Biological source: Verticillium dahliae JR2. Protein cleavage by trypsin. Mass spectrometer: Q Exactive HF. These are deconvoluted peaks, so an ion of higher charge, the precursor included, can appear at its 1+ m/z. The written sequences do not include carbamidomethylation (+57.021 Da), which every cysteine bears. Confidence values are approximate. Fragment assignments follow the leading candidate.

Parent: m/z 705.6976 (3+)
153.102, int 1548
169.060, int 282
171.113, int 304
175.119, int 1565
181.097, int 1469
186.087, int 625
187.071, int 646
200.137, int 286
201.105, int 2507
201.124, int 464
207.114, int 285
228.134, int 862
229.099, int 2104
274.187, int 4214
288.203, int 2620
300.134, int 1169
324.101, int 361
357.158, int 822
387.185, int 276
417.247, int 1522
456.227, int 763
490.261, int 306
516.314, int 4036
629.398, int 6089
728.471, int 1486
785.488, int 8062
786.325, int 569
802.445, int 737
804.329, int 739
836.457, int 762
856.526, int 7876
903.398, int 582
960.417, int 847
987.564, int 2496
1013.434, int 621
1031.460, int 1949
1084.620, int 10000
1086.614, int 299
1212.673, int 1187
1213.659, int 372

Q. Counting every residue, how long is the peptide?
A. 21 residues long.

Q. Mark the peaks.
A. 1084.620 is y10 | 785.488 is y7 | 856.526 is y8 | 629.398 is y5 | 516.314 is y4 | 288.203 is y2 | 201.105 is PM-CO internal | 987.564 is y9 | 229.099 is PM internal | 1031.460 is b11 | 175.119 is y1 | 417.247 is y3 | 728.471 is y6 | 1212.673 is y12 | 228.134 is QV internal | 960.417 is b10 | 357.158 is GAPM internal | 456.227 is PMAGV internal | 804.329 is b8 | 187.071 is b2 | 903.398 is b9 | 786.325 is b8-H2O | 201.124 is LS internal | 200.137 is QV-CO internal | 169.060 is b2-H2O | 387.185 is b4

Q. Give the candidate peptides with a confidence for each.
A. ADLSDSSQVGAPMAGVLVELR (99%)

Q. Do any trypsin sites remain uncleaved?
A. None present.

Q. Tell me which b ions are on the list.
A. b2, b4, b8, b9, b10 and b11.